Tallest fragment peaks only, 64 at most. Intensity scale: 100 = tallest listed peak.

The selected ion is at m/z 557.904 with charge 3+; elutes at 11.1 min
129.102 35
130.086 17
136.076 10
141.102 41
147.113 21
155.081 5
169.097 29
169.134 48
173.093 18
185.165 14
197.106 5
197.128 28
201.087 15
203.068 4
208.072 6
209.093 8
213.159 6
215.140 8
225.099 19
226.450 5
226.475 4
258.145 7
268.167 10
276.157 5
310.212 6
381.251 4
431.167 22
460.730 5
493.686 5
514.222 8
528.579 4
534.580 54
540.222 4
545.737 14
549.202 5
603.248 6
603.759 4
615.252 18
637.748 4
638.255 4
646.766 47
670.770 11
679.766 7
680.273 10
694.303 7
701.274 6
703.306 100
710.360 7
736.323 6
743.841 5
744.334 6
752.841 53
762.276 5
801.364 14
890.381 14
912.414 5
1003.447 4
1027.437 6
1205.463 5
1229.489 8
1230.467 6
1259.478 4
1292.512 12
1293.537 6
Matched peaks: 147.113 = y1 +K | 276.157 = y2 +E | 710.360 = y5 +YDR | 912.414 = y7 +SD | 1027.437 = y8 +D | 514.222 = y8^2 | 1229.489 = y10 +N[+0.9840]S | 615.252 = y10^2 | 679.766 = y11^2 +E | 736.323 = y12^2 +I | 201.087 = b2 +AE | 129.102 = y1-H2O | 130.086 = y1-NH3 | 258.145 = y2-H2O | 670.770 = y11-H2O^2 | 540.222 = b5-H2O | 173.093 = a2 | 136.076 = imm. Y | 680.273 = y11^2+i
Candidate: AEIEN[+0.9840]SDSDYDREK (95%)
Chemical formula: C67H102N18O32

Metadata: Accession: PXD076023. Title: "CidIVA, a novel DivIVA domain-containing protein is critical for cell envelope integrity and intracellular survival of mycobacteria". Protein digestion was performed with trypsin. Mass spectrometer orbitrap, fragmentation HCD.